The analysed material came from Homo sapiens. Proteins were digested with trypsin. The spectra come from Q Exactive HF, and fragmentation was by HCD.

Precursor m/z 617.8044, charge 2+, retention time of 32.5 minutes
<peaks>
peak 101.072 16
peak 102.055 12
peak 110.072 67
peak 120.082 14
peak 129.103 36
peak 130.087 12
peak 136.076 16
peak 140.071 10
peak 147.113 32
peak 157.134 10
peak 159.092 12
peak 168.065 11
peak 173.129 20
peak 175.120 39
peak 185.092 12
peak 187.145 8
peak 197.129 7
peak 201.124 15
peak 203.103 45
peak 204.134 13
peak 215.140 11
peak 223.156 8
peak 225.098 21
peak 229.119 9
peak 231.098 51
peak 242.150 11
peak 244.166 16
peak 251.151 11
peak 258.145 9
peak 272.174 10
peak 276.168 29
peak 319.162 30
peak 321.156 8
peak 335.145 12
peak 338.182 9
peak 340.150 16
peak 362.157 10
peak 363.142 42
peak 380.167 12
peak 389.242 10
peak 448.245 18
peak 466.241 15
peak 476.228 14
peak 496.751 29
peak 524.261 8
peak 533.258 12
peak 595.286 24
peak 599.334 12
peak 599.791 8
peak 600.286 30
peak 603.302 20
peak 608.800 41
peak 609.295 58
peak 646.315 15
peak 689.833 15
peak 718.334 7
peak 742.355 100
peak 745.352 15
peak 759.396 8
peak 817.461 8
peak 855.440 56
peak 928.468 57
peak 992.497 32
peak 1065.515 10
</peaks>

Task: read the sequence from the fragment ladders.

The 2+ precursor ion, m/z 617.8044, has neutral mass 1233.594 Da.

y series, C-terminal residue first, counted from water plus a proton (19.018):
y1 175.120: +156.102 = R
y2 338.182: +163.062 = Y
y3 466.241: +128.059 = Q
y4 595.286: +129.045 = E
y5 742.355: +147.069 = F
y6 855.440: +113.085 = L/I
y7 992.497: +137.057 = H
Step from the last y ion to MH+: 242.10 = possibly N + Q

Result: [242.10 Da]HLFEQYR, incomplete where a mass is shown. L stands for leucine or isoleucine, which have the same mass.

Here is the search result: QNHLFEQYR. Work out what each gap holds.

QN accounts for the 242.10 gap (calc. 242.102).
The whole peptide comes to 1233.589 Da, against 1233.594 measured.

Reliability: 99%
Peak assignments:
101.07,a1
102.06,imm E
110.07,imm H
120.08,imm F
136.08,imm Y
175.12,y1
223.16,internal HL-CO
225.10,b2-H2O
251.15,internal HL
321.16,y2-NH3
338.18,y2
362.16,b3-H2O
363.14,b3-NH3
380.17,b3
466.24,y3
476.23,b4-NH3
496.75,y7 2+
595.29,y4
608.80,precursor-H2O 2+
609.30,precursor-NH3 2+
742.36,y5
855.44,y6
992.50,y7